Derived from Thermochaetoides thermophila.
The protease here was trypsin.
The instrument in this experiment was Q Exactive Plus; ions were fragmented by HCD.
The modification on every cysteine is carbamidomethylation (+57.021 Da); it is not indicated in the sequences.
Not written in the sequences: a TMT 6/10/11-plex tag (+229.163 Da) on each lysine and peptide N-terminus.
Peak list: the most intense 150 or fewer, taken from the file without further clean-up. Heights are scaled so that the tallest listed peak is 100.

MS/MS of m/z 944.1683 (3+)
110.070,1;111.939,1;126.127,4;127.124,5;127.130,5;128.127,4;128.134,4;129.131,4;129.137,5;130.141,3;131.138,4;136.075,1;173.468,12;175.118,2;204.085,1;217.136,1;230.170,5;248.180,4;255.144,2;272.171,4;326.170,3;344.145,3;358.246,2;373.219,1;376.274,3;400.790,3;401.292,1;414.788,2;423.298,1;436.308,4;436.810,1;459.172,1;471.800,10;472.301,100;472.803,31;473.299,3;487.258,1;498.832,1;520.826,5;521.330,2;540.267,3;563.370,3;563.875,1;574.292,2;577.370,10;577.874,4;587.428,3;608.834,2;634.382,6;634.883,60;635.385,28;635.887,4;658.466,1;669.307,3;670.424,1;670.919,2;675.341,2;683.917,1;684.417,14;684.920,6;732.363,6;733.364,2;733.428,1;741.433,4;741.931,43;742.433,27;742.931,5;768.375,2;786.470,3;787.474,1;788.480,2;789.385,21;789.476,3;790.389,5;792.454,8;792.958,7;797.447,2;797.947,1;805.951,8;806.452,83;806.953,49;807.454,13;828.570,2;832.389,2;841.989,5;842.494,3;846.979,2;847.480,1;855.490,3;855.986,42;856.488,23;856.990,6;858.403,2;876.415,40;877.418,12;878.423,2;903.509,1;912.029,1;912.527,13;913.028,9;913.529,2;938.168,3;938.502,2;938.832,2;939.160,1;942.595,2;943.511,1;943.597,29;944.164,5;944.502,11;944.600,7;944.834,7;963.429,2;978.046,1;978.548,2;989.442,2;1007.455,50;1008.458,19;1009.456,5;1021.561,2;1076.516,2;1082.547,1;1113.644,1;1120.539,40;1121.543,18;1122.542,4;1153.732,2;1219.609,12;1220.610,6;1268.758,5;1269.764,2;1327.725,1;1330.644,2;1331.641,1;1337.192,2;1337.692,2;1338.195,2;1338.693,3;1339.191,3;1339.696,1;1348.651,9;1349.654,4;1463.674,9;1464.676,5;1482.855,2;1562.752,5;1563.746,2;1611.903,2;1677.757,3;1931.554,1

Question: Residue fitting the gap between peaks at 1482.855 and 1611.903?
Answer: They sit 129.048 apart, and that matches glutamate (E) (residue mass 129.043).

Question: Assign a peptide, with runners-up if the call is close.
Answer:
* KAGLDPLDVDEVIMSGGTSNTPR, 0.99

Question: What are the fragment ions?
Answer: b5²⁺ = 472.301; b11²⁺ = 806.452; b8²⁺ = 634.883; y10 = 1007.455; b11²⁺+i = 806.953; b10²⁺ = 741.931; b12²⁺ = 855.986; y9 = 876.415; y11 = 1120.539; b5²⁺+i = 472.803; b8²⁺+i = 635.385; b10²⁺+i = 742.433; b12²⁺+i = 856.488; y8 = 789.385; y10+i = 1008.458; y11+i = 1121.543; b9²⁺ = 684.417; b13²⁺ = 912.527; b11²⁺+2i = 807.454; y9+i = 877.418; y12 = 1219.609; prec³⁺+i = 944.502; b7²⁺ = 577.370; y14 = 1463.674; y13 = 1348.651; b13²⁺+i = 913.028; prec³⁺+2i = 944.834; b9²⁺+i = 684.920; b12²⁺+2i = 856.990; y12+i = 1220.610; y7 = 732.363; prec³⁺ = 944.164; b6²⁺ = 520.826; y14+i = 1464.676; tag reporter = 129.137; tag reporter = 127.130; b8 = 1268.758; y15 = 1562.752; tag reporter = 127.124; y10+2i = 1009.456; y8+i = 790.389; b10²⁺+2i = 742.931; cleaved tag = 230.170; y2 = 272.171; tag reporter = 131.138; tag reporter = 128.134; tag reporter = 129.131; b8²⁺+2i = 635.887; tag reporter = 128.127; b7²⁺+i = 577.874; y11+2i = 1122.542; y13+i = 1349.654; tag reporter = 126.127; tag reporter = 130.141; int. VDE = 344.145; int. PLDVD = 540.267; b1 = 587.428; prec-H2O³⁺ = 938.168; int. LDP = 326.170; y16 = 1677.757; int. PLDVDE = 669.307; y9-H2O = 858.403; y15+i = 1563.746; b4²⁺ = 414.788; prec-H2O³⁺+i = 938.502; b4 = 828.570; b10 = 1482.855; prec-H2O³⁺+2i = 938.832; b7 = 1153.732; y1 = 175.118; y10-H2O = 989.442; b13²⁺+2i = 913.529; b14²⁺+i = 978.548; b8+i = 1269.764; y13-H2O = 1330.644; b12-H2O²⁺ = 846.979; y6 = 675.341; b3²⁺ = 358.246; y2-NH3 = 255.144; y7+i = 733.364; b11 = 1611.903; b6²⁺+i = 521.330; y9+2i = 878.423; b11-H2O²⁺ = 797.447; y5 = 574.292; b15²⁺ = 1021.561; b2 = 658.466; int. DVDE = 459.172; y4 = 487.258; b14²⁺ = 978.046; b11-H2O²⁺+i = 797.947; y13-H2O+i = 1331.641; prec-H2O³⁺+3i = 939.160; b12-H2O²⁺+i = 847.480; y3 = 373.219

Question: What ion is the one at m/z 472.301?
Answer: m/z 472.301 is identified as b5²⁺, representing the first 5 residues (KAGLD), charge 2+.

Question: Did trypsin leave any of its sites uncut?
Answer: Count: 1. Location: after K1.

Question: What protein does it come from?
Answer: Putative heat shock protein (CTHT_0008010, G0RZX9, Chaetomium thermophilum), residues 337 to 359.